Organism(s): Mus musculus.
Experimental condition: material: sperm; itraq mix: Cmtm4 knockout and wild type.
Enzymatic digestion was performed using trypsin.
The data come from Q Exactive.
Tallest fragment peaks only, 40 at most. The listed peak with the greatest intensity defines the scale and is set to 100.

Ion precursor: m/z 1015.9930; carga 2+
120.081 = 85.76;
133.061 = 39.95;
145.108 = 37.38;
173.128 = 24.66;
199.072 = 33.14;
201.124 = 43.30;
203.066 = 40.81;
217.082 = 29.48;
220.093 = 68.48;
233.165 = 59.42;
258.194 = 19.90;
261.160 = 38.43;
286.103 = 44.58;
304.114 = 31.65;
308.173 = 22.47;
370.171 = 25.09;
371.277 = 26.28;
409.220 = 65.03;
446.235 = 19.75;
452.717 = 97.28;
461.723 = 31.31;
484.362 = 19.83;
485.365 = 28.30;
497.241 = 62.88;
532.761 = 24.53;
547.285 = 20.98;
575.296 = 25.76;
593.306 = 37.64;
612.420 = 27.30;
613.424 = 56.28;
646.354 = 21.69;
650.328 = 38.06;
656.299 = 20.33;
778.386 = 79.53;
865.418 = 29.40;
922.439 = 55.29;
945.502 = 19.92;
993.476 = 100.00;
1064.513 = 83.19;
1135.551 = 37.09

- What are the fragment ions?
  133.06 -> y1 +N; 220.09 -> y2 +S; 308.17 -> b1 +[iTRAQ4plex]-Y; 409.22 -> b2 +T; 593.31 -> b4 +PS; 650.33 -> b5 +G; 778.39 -> b6 +Q; 865.42 -> b7 +S; 922.44 -> b8 +G; 993.48 -> b9 +A; 1064.51 -> b10 +A; 1135.55 -> b11 +A; 203.07 -> y2-NH3; 575.30 -> b4-H2O; 173.13 -> internal-SL-CO; 199.07 -> internal-SE-H2O; 201.12 -> internal-SL; 217.08 -> internal-SE; 233.17 -> internal-LF-CO; 261.16 -> internal-LF; 286.10 -> internal-SES-H2O; 304.11 -> internal-SES; 370.17 -> internal-PSGQ; 120.08 -> F immonium; 145.11 -> tag ion

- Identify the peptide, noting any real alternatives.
  [iTRAQ4plex]-YTPSGQSGAAASESLFISN
Est. probability: 0.99
Runners-up: n/a

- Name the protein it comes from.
  Fructose-bisphosphate aldolase A (Aldoa, P05064), residues 343 to 361.